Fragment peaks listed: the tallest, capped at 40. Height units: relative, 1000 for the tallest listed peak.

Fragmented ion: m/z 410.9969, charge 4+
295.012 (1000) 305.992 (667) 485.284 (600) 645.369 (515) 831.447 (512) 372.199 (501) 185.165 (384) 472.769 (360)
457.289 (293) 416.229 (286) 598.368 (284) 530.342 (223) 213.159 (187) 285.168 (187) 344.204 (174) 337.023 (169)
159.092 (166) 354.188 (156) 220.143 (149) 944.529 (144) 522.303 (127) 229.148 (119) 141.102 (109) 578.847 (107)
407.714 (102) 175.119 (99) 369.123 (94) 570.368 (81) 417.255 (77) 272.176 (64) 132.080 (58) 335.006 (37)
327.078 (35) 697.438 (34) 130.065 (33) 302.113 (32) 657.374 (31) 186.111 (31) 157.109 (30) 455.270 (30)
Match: RQSILVLWDINKR
Chance of being right: 99%
Close rivals: nothing close
Modifications: none | Mass error: +3.8 ppm | From protein: 17-beta-hydroxysteroid dehydrogenase 13 (HSD17B13, Q7Z5P4) | Location: 59-71 | Protein's organism: Homo sapiens | Order not shown by the fragments: R1-Q2, N11-K12
Peaks accounted for: y(1)-H2O = 157.109, immonium W = 159.092, y(1) = 175.119, internal-LV-CO = 185.165, internal-LV = 213.159, b(2) = 285.168, internal-WD = 302.113, a(3) = 344.204, b(3)-H2O = 354.188, b(3) = 372.199, y(6)-NH3^2 = 407.714, y(6)^2 = 416.229, y(3) = 417.255, a(4) = 457.289, y(7)^2 = 472.769, b(4) = 485.284, y(8)^2 = 522.303, y(4) = 530.342, y(9)^2 = 578.847, b(5) = 598.368, y(5) = 645.369, b(6) = 697.438, y(6) = 831.447, y(7) = 944.529

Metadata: organism=Homo sapiens. Proteins were cut into peptides with trypsin. The experiment used HCD for fragmentation.